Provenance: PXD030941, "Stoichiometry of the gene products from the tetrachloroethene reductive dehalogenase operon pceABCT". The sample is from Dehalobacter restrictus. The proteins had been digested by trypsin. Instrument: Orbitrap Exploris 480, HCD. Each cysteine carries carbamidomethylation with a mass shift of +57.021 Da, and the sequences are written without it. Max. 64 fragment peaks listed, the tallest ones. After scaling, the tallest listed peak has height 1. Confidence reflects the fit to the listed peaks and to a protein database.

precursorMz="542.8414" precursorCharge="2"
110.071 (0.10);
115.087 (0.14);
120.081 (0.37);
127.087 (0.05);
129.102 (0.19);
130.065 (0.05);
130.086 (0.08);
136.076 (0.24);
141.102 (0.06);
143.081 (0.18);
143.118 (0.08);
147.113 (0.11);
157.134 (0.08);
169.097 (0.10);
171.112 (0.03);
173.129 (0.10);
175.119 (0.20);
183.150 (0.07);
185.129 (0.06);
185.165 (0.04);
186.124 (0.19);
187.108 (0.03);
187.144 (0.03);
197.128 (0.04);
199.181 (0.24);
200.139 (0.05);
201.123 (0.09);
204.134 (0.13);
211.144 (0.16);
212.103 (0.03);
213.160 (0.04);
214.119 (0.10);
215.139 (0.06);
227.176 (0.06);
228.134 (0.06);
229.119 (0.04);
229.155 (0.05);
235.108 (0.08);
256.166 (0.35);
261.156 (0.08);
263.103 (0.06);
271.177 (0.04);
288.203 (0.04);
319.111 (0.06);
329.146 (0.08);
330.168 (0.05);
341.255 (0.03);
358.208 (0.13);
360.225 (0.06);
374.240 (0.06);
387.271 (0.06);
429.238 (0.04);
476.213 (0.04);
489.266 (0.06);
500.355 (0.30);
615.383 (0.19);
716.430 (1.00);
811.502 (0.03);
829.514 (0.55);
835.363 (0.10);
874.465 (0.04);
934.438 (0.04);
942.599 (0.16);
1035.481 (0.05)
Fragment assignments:
175.119 y1
288.203 y2
387.271 y3
500.355 y4
615.383 y5
716.430 y6
829.514 y7
942.599 y8
143.081 b2
256.166 b3
271.177 y2-NH3
811.502 y7-H2O
115.087 a2
157.134 AL-CO internal
185.129 AL internal
185.165 LV-CO internal
187.144 IT-CO internal
197.128 IT-H2O internal
199.181 LI-CO internal
201.123 DL-CO internal
213.160 LV internal
215.139 IT internal
227.176 LI internal
229.119 DL internal
330.168 ITD internal
429.238 TDLV internal
Assignment: AALITDLVIR (99%)
Molecular formula: C49H89N13O14; Theoretical neutral mass: 1083.6652 Da; Precursor mass error: +2.8 ppm; Bonds covered: 8 of 9; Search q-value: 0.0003; Protein match: Dihydropteroate synthase (folP, A0A857DDS3); Location: 388-397; Neutral mass: 1083.668 Da; Residues whose order the peaks leave open: none